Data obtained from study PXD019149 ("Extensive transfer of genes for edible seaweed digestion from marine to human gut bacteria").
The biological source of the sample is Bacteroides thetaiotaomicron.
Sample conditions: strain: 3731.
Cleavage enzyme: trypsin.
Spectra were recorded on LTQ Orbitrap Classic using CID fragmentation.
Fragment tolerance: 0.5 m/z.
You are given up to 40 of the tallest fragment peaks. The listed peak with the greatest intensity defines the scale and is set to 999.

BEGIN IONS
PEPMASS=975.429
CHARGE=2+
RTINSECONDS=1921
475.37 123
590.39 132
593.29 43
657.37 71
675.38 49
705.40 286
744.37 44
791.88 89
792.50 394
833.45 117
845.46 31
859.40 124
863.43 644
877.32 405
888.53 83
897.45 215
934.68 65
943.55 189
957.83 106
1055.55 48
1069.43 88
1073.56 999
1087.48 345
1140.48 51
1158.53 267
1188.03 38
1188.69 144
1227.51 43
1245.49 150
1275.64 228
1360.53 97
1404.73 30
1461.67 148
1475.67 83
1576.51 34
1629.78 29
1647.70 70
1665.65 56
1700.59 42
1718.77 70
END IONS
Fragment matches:
| m/z | ion |
|---|---|
| 475.37 | y5 |
| 590.39 | y6 |
| 657.37 | b7-H2O |
| 675.38 | b7 |
| 705.40 | y7 |
| 744.37 | b8-H2O |
| 792.50 | y8 |
| 833.45 | y17++ |
| 845.46 | y9-H2O |
| 859.40 | b9-H2O |
| 863.43 | y9 |
| 877.32 | b9 |
| 888.53 | y18-H2O++ |
| 897.45 | y18++ |
| 1055.55 | y11-H2O |
| 1069.43 | b11-H2O |
| 1073.56 | y11 |
| 1087.48 | b11 |
| 1140.48 | b12-H2O |
| 1158.53 | b12 |
| 1188.69 | y12 |
| 1227.51 | b13-H2O |
| 1245.49 | b13 |
| 1275.64 | y13 |
| 1360.53 | b14 |
| 1404.73 | y14 |
| 1461.67 | y15 |
| 1475.67 | b15 |
| 1629.78 | b17-H2O |
| 1665.65 | y17 |
| 1718.77 | b18 |
Best match: GVQGM[Oxidation]GESDPIASN[Deamidated]DTAAGR
ID confidence: very strong
Chemical formula: C76H124N24O34S | Calculated mass: 1948.8432 Da | Bonds covered: 13 of 19 | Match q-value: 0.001 | Neutral mass: 1948.843 Da | Order taken from the database: G1-V2, G4-M5, P10-I11, T16-A18, G19-R20